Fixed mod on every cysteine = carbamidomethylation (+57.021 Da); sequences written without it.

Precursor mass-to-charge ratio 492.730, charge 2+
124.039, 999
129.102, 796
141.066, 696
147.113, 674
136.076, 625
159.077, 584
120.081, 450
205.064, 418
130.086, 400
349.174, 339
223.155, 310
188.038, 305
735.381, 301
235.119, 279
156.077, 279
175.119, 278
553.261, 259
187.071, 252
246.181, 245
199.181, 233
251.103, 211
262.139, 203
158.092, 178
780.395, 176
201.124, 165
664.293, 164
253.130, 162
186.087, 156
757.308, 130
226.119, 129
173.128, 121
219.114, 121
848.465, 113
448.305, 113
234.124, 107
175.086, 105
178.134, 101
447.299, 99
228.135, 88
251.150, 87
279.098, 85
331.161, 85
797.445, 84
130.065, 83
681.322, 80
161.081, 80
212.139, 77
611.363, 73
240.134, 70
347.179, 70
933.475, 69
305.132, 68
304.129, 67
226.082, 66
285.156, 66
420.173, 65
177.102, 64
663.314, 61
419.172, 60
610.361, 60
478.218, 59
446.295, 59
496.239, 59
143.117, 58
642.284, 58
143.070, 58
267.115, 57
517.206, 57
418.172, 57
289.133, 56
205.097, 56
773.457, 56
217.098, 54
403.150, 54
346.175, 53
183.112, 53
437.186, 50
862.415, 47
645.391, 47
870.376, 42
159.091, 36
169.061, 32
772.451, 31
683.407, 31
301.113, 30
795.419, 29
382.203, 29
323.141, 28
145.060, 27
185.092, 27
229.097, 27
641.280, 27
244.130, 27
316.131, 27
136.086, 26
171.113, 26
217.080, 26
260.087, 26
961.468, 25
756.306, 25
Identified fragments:
- 147.113: y(1) +K
- 262.139: y(2) +D
- 349.174: y(3) +S
- 496.239: y(4) +F
- 553.261: y(5) +G
- 681.322: y(6) +Q
- 780.395: y(7) +V
- 205.064: b(2) +GM[+15.9949]
- 304.129: b(3) +V
- 129.102: y(1)-H2O
- 130.086: y(1)-NH3
- 244.130: y(2)-H2O
- 331.161: y(3)-H2O
- 663.314: y(6)-H2O
- 664.293: y(6)-NH3
- 141.066: b(2)-CH4SO
- 240.134: b(3)-CH4SO
- 285.156: VQG internal
- 120.081: Imm-F
Peptide: GM[+15.9949]VQGFSDK
Confidence in the match: 90%
PTMs: oxidation on M2; Share of listed intensity explained: 35%; Bonds covered: 7 of 8; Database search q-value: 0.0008; Measured neutral mass: 983.445 Da

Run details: Sample: Treponema denticola ATCC 35405. Protein digestion was performed with trypsin. Spectra were acquired on Q Exactive.